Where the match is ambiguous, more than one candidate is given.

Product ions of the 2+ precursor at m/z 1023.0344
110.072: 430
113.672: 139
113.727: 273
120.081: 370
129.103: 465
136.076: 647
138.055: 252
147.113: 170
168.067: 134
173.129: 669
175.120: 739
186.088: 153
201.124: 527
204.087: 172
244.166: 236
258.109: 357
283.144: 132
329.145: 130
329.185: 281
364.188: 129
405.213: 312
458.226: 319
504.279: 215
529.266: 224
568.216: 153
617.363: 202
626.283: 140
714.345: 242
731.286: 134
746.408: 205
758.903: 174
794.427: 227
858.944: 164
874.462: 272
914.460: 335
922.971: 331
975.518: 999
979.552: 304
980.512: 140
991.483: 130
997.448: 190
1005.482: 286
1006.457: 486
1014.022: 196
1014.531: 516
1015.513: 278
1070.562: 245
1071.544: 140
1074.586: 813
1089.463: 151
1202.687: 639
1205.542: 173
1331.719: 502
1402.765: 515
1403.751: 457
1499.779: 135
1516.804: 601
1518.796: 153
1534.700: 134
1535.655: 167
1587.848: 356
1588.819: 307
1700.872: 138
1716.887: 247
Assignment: SLQEANAEKVTQEIVTER (confident, 99%)
Modified residues: none
Chemical formula: C85H145N25O33
Theoretical neutral mass: 2044.0437 Da
Protein: Desmoglein-2 (DSG2, Q14126)
Residues: 893-910
Protein's organism: Homo sapiens
Neutral mass: 2044.054 Da
Stretches of unproven order: S1-L2, T16-E17
Fragment ions:
110.072: 430 "unassigned"
113.672: 139 "unassigned"
113.727: 273 "unassigned"
120.081: 370 "unassigned"
129.103: 465 "unassigned"
136.076: 647 "unassigned"
138.055: 252 "unassigned"
147.113: 170 "unassigned"
168.067: 134 "unassigned"
173.129: 669 "a2"
175.120: 739 "y1"
186.088: 153 "internal AN"
201.124: 527 "b2"
204.087: 172 "unassigned"
244.166: 236 "unassigned"
258.109: 357 "internal QE"
283.144: 132 "unassigned"
329.145: 130 "internal QEA"
329.185: 281 "b3"
364.188: 129 "unassigned"
405.213: 312 "y3"
458.226: 319 "b4"
504.279: 215 "y4"
529.266: 224 "b5"
568.216: 153 "unassigned"
617.363: 202 "y5"
626.283: 140 "b6-NH3"
714.345: 242 "b7"
731.286: 134 "unassigned"
746.408: 205 "y6"
758.903: 174 "y13^2"
794.427: 227 "y14^2"
858.944: 164 "y15^2"
874.462: 272 "y7"
914.460: 335 "y16-NH3^2"
922.971: 331 "y16^2"
975.518: 999 "y8"
979.552: 304 "unassigned"
980.512: 140 "unassigned"
991.483: 130 "unassigned"
997.448: 190 "unassigned"
1005.482: 286 "unassigned"
1006.457: 486 "unassigned"
1014.022: 196 "parent-H2O^2"
1014.531: 516 "parent-NH3^2"
1015.513: 278 "unassigned"
1070.562: 245 "b10"
1071.544: 140 "unassigned"
1074.586: 813 "y9"
1089.463: 151 "unassigned"
1202.687: 639 "y10"
1205.542: 173 "unassigned"
1331.719: 502 "y11"
1402.765: 515 "y12"
1403.751: 457 "unassigned"
1499.779: 135 "y13-NH3"
1516.804: 601 "y13"
1518.796: 153 "unassigned"
1534.700: 134 "unassigned"
1535.655: 167 "unassigned"
1587.848: 356 "y14"
1588.819: 307 "unassigned"
1700.872: 138 "unassigned"
1716.887: 247 "y15"

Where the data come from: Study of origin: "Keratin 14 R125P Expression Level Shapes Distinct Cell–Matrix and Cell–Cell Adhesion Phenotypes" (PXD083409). The sample material stems from Homo sapiens. The sample: material: integrin adhesion complexes from keratinocytes; time: 72 h culture; extract: DTBP-crosslinked integrin adhesion complex isolation, in-gel trypsin digestion. Peptides were produced with trypsin as the protease. Instrument for these spectra: Q Exactive HF.